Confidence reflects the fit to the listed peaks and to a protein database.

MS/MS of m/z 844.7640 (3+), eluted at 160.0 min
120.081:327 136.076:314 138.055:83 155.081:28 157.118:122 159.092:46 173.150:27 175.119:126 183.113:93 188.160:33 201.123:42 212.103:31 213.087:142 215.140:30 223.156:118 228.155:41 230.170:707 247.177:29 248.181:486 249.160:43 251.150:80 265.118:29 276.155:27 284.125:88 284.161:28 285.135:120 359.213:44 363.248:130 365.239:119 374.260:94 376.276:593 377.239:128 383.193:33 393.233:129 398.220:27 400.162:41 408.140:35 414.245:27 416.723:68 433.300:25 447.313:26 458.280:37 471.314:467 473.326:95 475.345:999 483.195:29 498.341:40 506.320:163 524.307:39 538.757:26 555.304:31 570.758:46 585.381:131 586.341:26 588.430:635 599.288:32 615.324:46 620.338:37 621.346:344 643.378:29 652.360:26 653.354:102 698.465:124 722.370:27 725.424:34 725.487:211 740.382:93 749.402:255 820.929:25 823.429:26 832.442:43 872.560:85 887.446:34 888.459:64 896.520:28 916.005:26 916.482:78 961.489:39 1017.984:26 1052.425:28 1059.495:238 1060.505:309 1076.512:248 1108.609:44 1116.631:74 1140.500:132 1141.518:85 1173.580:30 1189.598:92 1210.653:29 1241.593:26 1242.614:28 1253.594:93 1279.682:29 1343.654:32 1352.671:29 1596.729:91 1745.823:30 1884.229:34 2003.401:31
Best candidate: [TMT6plex]-YLDQM[Oxidation]EDLYEDFHIVK[TMT6plex] (0.99)
Modified residues: a TMT 6/10/11-plex tag on the N-terminus, oxidation on M5 and a TMT 6/10/11-plex tag on K16
Elemental formula: C110[13C]8H176N22[15N]2O35S
Share of listed intensity explained: 57%
Backbone bonds with an ion: 12 of 15
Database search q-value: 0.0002
Protein: ATPase GET3 (GET3, O43681)
Protein's organism: Homo sapiens
Residues whose order the peaks leave open: M5-D7, E10-D11
Fragment ions: 475.35 y2; 230.17 whole tag; 588.43 y3; 376.28 y1; 621.35 b3; 120.08 imm F; 136.08 imm Y; 749.40 b4; 1076.51 b7-CH4SO; 725.49 y4; 506.32 b2; 1140.50 b7; 363.25 y4++; 393.23 b1; 285.14 internal FH; 365.24 a1; 223.16 internal HI-CO; 1253.59 b8; 1189.60 b8-CH4SO; 1596.73 b11-CH4SO; 872.56 y5; 251.15 internal HI; 1116.63 y7; 832.44 b5-CH4SO; 400.16 internal DFH; 961.49 b6-CH4SO; 408.14 internal YED; 1279.68 y8; 398.22 internal FHI; 823.43 parent-CH4SO+++

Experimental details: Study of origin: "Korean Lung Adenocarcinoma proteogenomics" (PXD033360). This sample is of Homo sapiens origin. Sample conditions: material: lung tissue; clinical group: never-smoker lung adenocarcinoma without EGFR or ALK alteration; extract: tryptic peptides, high-pH reversed-phase fraction, global proteome; fraction: 4. The enzyme used for digestion was trypsin. Data were collected with HCD fragmentation on Q Exactive.